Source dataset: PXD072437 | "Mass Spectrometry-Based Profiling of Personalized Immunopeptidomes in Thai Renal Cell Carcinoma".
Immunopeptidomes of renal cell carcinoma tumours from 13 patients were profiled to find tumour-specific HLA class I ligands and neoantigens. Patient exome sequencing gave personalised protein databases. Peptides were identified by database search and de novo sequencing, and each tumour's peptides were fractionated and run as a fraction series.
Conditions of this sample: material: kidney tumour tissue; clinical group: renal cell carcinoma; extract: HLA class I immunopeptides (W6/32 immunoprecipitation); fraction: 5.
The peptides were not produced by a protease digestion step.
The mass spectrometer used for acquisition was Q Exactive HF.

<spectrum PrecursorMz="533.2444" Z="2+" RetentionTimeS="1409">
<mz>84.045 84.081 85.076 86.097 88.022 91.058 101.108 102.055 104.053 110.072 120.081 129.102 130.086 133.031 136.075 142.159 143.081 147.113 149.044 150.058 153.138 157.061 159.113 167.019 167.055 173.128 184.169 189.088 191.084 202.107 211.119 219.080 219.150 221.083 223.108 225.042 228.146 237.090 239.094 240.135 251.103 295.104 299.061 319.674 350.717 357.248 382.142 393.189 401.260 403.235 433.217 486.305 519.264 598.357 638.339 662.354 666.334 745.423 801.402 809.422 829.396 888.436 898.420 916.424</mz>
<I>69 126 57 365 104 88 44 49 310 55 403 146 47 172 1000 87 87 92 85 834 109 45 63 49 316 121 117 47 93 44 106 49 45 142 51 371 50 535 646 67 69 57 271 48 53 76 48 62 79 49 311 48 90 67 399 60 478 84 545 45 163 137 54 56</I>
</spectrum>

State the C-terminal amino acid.
Methionine, i.e. M.

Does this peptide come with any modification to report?
No, none to report.

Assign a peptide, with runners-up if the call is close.
ARFSGFYSM
Chance of being right: 99%

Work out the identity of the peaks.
{"immonium Y": 136.075, "y1": 150.058, "a7": 801.402, "y2": 237.090, "b6": 666.334, "immonium F": 120.081, "a6": 638.339, "immonium M": 104.053, "b7": 829.396, "a8": 888.436, "b2-NH3": 211.119, "b5": 519.264, "b8": 916.424, "b8-H2O": 898.420, "b2": 228.146, "y2-H2O": 219.080, "y3-H2O": 382.142}